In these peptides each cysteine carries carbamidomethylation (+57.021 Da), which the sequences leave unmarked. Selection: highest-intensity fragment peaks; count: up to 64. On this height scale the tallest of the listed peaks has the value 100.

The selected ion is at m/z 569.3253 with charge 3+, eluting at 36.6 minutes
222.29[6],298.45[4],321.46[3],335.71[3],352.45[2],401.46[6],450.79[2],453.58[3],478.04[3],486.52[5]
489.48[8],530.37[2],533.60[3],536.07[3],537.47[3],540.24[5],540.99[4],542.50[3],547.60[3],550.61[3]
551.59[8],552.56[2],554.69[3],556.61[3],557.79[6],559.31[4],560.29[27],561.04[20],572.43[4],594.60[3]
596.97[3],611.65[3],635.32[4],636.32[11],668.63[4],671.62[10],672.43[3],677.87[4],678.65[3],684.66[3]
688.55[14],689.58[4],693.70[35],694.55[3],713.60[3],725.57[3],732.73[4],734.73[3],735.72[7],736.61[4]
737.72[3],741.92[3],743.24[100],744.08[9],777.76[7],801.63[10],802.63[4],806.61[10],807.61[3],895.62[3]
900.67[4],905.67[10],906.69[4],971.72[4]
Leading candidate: SK(+6)VDEAVAVLQAHQAK(+6), 0.99
Modifications: a heavy SILAC label on K2 and a heavy SILAC label on K16
Elemental formula: C61[13C]12H124N22O24
Calculated monoisotopic mass: 1704.9561 Da
Intensity explained: 60%
Bonds covered: 11 of 15
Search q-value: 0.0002
Measured neutral mass: 1704.954 Da
Fragment annotation: {"222.29": "b2", "321.46": "b3", "352.45": "y3", "486.52": "y9^2+", "489.48": "y4", "536.07": "y10^2+", "542.50": "y5-H2O", "560.29": "y5", "636.32": "y12^2+", "688.55": "y6", "689.58": "y6 iso1", "693.70": "y13^2+", "743.24": "y14^2+", "801.63": "y7", "802.63": "y7 iso1", "806.61": "b8", "807.61": "b8 iso1", "900.67": "y8", "905.67": "b9", "906.69": "b9 iso1", "971.72": "y9"}

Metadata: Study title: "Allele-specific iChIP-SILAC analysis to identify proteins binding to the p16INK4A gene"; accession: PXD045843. Source species: Homo sapiens. Recorded for this sample: strain: HCT116; material: cells; treatment: anti-FLAG immunoprecipitation (iChIP of p16INK4A locus). Proteins were cut into peptides with trypsin. The fragmentation method was CID, and the measurements were made on LTQ Orbitrap Velos. Fragments were measured at unit resolution, so match them within 0.5 m/z.